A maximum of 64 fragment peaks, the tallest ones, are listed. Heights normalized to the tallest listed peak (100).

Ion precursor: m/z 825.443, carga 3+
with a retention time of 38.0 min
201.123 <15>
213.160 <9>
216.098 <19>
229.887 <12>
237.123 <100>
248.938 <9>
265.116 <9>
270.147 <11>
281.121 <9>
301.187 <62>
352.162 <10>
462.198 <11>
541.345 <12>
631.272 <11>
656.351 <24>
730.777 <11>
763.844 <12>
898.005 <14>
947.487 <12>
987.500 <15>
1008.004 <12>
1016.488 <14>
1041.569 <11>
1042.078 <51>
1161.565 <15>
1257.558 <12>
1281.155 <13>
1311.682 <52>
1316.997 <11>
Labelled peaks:
  301.187 y_3 +PGK
  987.500 y_10
  1311.682 y_13 +PVQ
  656.351 y_13++
  898.005 y_17++
  1041.569 y_20++ +STV
  265.116 b_2 +TY
  462.198 b_4-H2O
  237.123 a_2
  201.123 TV internal
  213.160 VL internal
  216.098 QS internal
Match: TYQSTVLELKPVQGGDESIKPGK
Chance of being right: 0.90
Chemical formula: C109H180N28O37
Theoretical neutral mass: 2473.3064 Da
Explained intensity: 59%
Bond coverage: 6 of 22
Protein match: Uncharacterized protein (TGGT1_263850, S7UXI4)
Taxon: Toxoplasma gondii
Neutral mass: 2473.307 Da

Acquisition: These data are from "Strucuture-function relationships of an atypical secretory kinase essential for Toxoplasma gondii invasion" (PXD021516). The sample was prepared from Toxoplasma gondii GT1. The proteins had been digested by trypsin. Note that the instrument was Q Exactive Plus.